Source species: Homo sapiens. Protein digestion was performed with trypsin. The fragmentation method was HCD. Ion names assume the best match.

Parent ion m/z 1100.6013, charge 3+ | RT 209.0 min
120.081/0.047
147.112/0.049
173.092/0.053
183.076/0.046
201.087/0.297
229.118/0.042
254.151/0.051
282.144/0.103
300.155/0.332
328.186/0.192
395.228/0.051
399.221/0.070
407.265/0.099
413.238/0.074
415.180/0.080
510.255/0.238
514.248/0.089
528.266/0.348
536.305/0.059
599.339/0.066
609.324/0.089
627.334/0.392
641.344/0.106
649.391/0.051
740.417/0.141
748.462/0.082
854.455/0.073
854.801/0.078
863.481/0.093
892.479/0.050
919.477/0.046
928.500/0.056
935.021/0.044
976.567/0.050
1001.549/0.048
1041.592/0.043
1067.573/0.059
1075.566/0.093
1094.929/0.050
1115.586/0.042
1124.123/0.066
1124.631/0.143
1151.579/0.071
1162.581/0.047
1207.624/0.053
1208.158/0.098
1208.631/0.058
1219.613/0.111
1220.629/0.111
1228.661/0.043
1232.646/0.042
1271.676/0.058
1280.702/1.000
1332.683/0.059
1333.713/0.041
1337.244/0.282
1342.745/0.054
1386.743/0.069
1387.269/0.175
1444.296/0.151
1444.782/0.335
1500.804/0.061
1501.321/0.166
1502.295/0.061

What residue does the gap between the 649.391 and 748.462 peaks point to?
Peak-to-peak difference 99.071; matches valine (V), residue mass 99.068.

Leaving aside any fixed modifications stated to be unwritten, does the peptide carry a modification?
No, none.

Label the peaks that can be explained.
y1	147.112
y3	407.265
y4	536.305
y5	649.391
y6	748.462
y7	863.481
y9	1075.566
y10	1162.581
y11	1219.613
y12	1332.683
y17++	935.021
y19++	1067.573
y20++	1124.123
y23++	1280.702
y24++	1337.244
y25++	1386.743
y26++	1444.296
y27++	1500.804
b2	201.087
b3	300.155
b4	413.238
b5	528.266
b6	627.334
b7	740.417
y23-H2O++	1271.676
b2-H2O	183.076
b3-H2O	282.144
b4-H2O	395.228
b5-H2O	510.255
b6-H2O	609.324
b17-NH3++	919.477
a2	173.092
a6	599.339
p-NH3+++	1094.929
int. LD	229.118
int. VLD	328.186
int. AVLD	399.221
imm F	120.081
y20++ iso1	1124.631

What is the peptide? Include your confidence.
EAVLDVIPTDIHQRAPVILGSPDDVLEFLK
Estimated confidence: 99%

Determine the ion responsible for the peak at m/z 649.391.
Peak m/z 649.391 -> y5: the last 5 residues (LEFLK), charge 1+.

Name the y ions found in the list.
y1, y3, y4, y5, y6, y7, y9, y10, y11, y12, y17, y19, y20, y23, y24, y25, y26 and y27.

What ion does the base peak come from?
The ion observed at m/z 1280.702 is y23++. It represents the last 23 residues (PTDIHQRAPVILGSPDDVLEFLK), charge 2+.

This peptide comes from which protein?
Fructose-1,6-bisphosphatase 1 (FBP1, P09467), residues 301 to 330.